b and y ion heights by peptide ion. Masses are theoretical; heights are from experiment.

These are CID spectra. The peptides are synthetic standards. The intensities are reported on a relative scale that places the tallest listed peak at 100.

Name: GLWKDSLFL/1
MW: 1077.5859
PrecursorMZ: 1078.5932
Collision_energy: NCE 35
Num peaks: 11
357.192 4 b3
392.254 1 y3
485.287 4 b4
594.313 1 y5
600.314 15 b5
687.346 8 b6
722.408 10 y6
800.430 76 b7
908.488 12 y7
947.499 100 b8
1021.572 1 y8

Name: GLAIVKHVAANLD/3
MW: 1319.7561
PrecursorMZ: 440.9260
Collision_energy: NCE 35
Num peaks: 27
134.045 5 y1
171.113 2 b2
242.150 1 b3
247.129 2 y2
355.234 1 b4
361.172 2 y3
370.190 2 y7++
409.766 4 b8++
432.209 12 y4
434.238 1 y8++
445.285 1 b9++
454.302 1 b5
480.803 1 b10++
483.772 1 y9++
503.246 1 y5
537.825 19 b11++
540.314 1 y10++
575.833 5 y11++
582.397 1 b6
594.367 100 b12++
602.314 1 y6
632.375 2 y12++
719.456 1 b7
818.525 1 b8
889.562 1 b9
960.599 1 b10
1074.642 1 b11

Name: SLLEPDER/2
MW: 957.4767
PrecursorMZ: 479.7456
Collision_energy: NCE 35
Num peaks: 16
175.119 1 y1
201.123 37 b2
258.624 1 y4++
304.162 12 y2
314.207 27 b3
323.146 1 y5++
379.688 46 y6++
419.188 1 y3
436.230 1 y7++
443.250 59 b4
516.241 93 y4
540.303 1 b5
645.284 64 y5
655.330 8 b6
758.368 100 y6
784.372 1 b7

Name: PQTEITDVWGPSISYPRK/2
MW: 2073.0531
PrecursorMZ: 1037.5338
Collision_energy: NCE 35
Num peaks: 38
303.214 1 y2
327.166 4 b3
400.267 12 y3
456.209 9 b4
563.330 7 y4
569.293 12 b5
645.354 2 y11++
650.362 28 y5
670.341 8 b6
702.867 1 y12++
753.391 4 y13++
763.446 8 y6
785.368 40 b7
850.478 5 y7
874.454 2 y15++
884.436 21 b8
924.978 10 y16++
947.531 40 y8
964.481 15 b17++
989.007 3 y17++
1004.552 100 y9
1070.515 16 b9
1127.537 9 b10
1190.632 90 y10
1224.589 1 b11
1289.700 64 y11
1311.622 2 b12
1404.727 18 y12
1424.706 5 b13
1505.775 36 y13
1511.738 3 b14
1618.859 11 y14
1674.801 4 b15
1747.901 3 y15
1771.854 1 b16
1848.949 5 y16
1927.955 1 b17
1977.008 1 y17

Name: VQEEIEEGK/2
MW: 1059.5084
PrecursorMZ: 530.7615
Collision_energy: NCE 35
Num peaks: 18
204.134 3 y2
228.134 26 b2
288.155 1 y5++
333.177 4 y3
352.677 1 y6++
357.177 7 b3
417.198 1 y7++
462.219 9 y4
481.227 13 y8++
486.219 4 b4
575.304 8 y5
599.304 3 b5
704.346 16 y6
728.346 3 b6
833.389 100 y7
857.389 4 b7
914.410 1 b8
961.447 3 y8

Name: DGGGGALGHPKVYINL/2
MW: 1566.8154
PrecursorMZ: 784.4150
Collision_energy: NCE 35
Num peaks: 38
230.077 1 b3
246.145 3 y2
287.099 1 b4
344.120 1 b5
359.229 1 y3
410.191 5 b10++
415.157 4 b6
474.238 2 b11++
492.287 2 y8++
522.292 3 y4
528.241 6 b7
577.340 2 y10++
585.263 4 b8
605.304 6 b13++
612.859 2 y11++
621.361 3 y5
641.369 3 y12++
661.846 17 b14++
669.880 7 y13++
698.391 6 y14++
718.868 100 b15++
722.322 44 b9
726.902 25 y15++
749.456 6 y6
819.374 4 b10
846.508 41 y7
947.469 6 b11
983.567 7 y8
1040.589 16 y9
1046.538 7 b12
1153.673 5 y10
1209.601 12 b13
1224.710 1 y11
1281.731 1 y12
1322.685 13 b14
1338.753 1 y13
1436.728 1 b15
1452.796 1 y15